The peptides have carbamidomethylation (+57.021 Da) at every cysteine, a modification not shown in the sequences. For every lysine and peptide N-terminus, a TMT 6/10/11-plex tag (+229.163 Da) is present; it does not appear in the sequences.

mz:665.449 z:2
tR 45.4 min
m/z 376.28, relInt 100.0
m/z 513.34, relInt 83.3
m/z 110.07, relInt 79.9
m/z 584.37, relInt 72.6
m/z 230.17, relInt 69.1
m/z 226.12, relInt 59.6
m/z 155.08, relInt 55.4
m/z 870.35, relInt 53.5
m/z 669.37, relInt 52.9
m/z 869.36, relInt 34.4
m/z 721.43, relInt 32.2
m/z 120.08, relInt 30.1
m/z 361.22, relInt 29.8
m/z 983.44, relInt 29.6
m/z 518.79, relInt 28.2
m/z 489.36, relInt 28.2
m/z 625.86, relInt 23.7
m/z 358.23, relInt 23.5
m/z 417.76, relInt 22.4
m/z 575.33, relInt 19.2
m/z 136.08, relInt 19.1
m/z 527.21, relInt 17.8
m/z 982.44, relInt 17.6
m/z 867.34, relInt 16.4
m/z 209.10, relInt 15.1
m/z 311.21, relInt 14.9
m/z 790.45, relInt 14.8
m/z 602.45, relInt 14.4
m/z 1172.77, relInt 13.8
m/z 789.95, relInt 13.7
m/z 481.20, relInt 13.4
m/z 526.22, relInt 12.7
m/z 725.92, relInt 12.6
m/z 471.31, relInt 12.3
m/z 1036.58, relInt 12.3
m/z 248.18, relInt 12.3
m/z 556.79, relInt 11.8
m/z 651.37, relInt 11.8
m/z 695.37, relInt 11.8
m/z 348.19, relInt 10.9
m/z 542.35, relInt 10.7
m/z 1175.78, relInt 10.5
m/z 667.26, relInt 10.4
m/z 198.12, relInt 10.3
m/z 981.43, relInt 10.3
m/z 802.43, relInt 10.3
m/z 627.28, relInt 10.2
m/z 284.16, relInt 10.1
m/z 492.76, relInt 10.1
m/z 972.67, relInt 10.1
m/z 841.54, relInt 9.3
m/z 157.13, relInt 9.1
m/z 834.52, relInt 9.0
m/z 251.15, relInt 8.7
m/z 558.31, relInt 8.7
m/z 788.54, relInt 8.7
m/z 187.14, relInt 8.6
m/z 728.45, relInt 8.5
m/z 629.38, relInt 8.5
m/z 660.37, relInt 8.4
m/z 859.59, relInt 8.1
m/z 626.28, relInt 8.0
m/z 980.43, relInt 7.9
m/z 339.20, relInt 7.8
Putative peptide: QLASVILK, secure, 99%
Molecular formula: C56[13C]8H114N12[15N]2O15 | Theoretical neutral mass: 1328.8797 Da | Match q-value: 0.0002 | Protein: Importin 9 (Ipo9, D4A857) | Protein positions: 75-82 | Taxon: Rattus norvegicus | Measured neutral mass: 1328.883 Da
Ions assigned: y1 376.28 | cleaved tag 230.17 | y2 489.36 | b1 358.23 | y3 602.45 | b2 471.31 | b3 542.35 | y7 972.67 | b6 841.54 | y5 788.54 | b5 728.45 | b4 629.38

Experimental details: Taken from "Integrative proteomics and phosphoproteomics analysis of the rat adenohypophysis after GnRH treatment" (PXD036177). The sample was taken from Rattus norvegicus. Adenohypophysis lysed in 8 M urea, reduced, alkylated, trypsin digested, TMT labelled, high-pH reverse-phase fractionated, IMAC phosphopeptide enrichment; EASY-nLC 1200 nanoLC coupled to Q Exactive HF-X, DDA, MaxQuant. Conditions of this sample: material: adenohypophysis; multiplexed conditions: negative control and GnRH (gonadorelin) treated. Peptides were generated by digestion with trypsin. Spectra were acquired by HCD fragmentation.